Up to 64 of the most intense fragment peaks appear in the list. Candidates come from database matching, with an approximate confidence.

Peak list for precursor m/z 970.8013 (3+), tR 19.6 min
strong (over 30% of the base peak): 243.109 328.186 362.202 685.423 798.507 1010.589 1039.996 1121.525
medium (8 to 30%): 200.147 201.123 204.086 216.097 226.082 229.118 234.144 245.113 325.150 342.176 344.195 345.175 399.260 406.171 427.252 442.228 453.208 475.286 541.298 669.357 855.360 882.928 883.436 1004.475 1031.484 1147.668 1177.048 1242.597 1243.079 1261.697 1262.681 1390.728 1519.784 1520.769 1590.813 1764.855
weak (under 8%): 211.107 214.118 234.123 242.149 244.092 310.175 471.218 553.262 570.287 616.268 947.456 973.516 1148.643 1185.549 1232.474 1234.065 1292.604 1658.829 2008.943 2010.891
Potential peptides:
- VVEVNQYANEC(pam)AEENHPDLPLIQSK, confident
Mods: propionamide on C11
Chemical formula: C125H196N34O44S
Calculated mass: 2909.3865 Da
Intensity explained: 79%
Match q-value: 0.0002
From protein: Spectrin alpha chain, erythrocytic 1 (SPTA1, P02549)
Peaks accounted for: 201.123 int VE-CO, 211.107 int VE-H2O, 214.118 int VN, 216.097 int QS, 226.082 int NE-H2O, 229.118 int VE, 234.144 y2, 242.149 int IQ, 243.109 int NQ, 244.092 int NE, 310.175 b3-H2O, 328.186 b3, 342.176 int VNQ, 344.195 y3-H2O, 345.175 y3-NH3, 362.202 y3, 399.260 a4, 406.171 int NQY, 427.252 b4, 442.228 int VEVN, 471.218 int EVNQ, 475.286 y4, 541.298 b5, 669.357 b6, 685.423 y6, 798.507 y7, 882.928 y15(2+), 883.436 y15(2+)+i, 947.456 y16(2+), 1004.475 y17(2+), 1010.589 y9, 1031.484 y18-NH3(2+), 1039.996 y18(2+), 1121.525 y19(2+), 1177.048 y20-NH3(2+), 1185.549 y20(2+), 1234.065 y21-NH3(2+), 1261.697 y11, 1390.728 y12, 1519.784 y13, 1590.813 y14, 1764.855 y15

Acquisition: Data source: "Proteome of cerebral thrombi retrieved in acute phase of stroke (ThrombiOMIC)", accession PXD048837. Taxon: Homo sapiens. Experimental condition: material: cerebral thrombus; clinical group: acute ischemic stroke with large vessel occlusion; treatment: mechanical thrombectomy; extract: gel portion 130-40 kDa, in-gel tryptic digest. Digestion protease: trypsin. MS instrument: Q Exactive | fragmentation: HCD.